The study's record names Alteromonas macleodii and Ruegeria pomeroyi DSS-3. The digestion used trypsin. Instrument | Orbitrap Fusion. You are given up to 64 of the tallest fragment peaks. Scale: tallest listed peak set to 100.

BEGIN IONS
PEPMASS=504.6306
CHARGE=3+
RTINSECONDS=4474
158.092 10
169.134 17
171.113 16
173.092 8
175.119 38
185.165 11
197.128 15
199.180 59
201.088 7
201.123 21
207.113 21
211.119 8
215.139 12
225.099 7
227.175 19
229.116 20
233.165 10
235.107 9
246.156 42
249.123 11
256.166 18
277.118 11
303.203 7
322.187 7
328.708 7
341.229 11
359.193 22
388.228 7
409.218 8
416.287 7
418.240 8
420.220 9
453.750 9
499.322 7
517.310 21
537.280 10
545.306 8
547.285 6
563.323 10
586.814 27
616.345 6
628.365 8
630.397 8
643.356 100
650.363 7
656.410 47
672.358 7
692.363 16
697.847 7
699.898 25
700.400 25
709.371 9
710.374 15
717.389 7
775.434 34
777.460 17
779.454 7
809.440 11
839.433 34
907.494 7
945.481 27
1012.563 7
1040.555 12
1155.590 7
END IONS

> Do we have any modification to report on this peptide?
No modifications to list.

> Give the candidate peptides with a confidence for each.
LLIARPMTAAVEAR (confident, 99%)

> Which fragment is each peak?
158.09 -> y1-NH3+; 175.12 -> y1+; 199.18 -> a2+; 227.18 -> b2+; 246.16 -> y2+; 341.23 -> internal IAR; 545.31 -> y5+; 586.81 -> y11++; 616.35 -> y6+; 643.36 -> y12++; 699.90 -> y13++; 700.40 -> y13++ M+1; 717.39 -> y7+; 945.48 -> y9+; 1155.59 -> y11-NH3+
Another precursor seems to contribute: VEFIVTAAR, 2+, precursor 503.29. Ions: 229.12 -> b2+; 418.24 -> y4+; 517.31 -> y5+; 630.40 -> y6+; 777.46 -> y7+